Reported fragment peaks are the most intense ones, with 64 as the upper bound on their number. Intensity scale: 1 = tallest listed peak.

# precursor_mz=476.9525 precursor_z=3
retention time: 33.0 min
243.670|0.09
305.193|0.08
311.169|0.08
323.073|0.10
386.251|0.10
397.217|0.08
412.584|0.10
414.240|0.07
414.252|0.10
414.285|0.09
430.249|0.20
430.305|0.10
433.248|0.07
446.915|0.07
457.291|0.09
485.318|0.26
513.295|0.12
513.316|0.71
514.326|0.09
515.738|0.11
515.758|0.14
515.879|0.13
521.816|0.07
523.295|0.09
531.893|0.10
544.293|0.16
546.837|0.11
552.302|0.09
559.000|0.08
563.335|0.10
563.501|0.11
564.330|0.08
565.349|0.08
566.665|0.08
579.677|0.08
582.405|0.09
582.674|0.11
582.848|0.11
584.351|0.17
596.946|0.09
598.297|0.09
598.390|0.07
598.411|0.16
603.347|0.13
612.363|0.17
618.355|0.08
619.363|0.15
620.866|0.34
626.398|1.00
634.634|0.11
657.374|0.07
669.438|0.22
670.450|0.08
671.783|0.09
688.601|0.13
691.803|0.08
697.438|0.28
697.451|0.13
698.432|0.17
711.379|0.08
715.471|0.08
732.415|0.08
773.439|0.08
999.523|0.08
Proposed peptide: AVRSVLANGMKLLG (0.99)
Calculated monoisotopic mass: 1427.8283 Da; Error: +5.2 ppm; Protein: Probable arginine--tRNA ligase, mitochondrial (Rars2, Q3U186); Position in protein: 558-571; Taxon: Mus musculus; Precursor neutral mass: 1427.836 Da
Assignments: 305.193 b6-NH3²⁺, 386.251 a4, 397.217 b4-NH3, 414.240 b4, 430.249 int. GMKL, 430.305 y4, 485.318 a5, 513.316 b5, 564.330 b11²⁺, 618.355 y6, 620.866 b12²⁺, 626.398 b6, 669.438 a7, 697.438 b7, 732.415 y7, 999.523 b10

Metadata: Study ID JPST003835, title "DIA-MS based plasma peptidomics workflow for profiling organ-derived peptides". Species of origin: Mus musculus. No protease was added before measurement. For these measurements the instrument was timsTOF HT.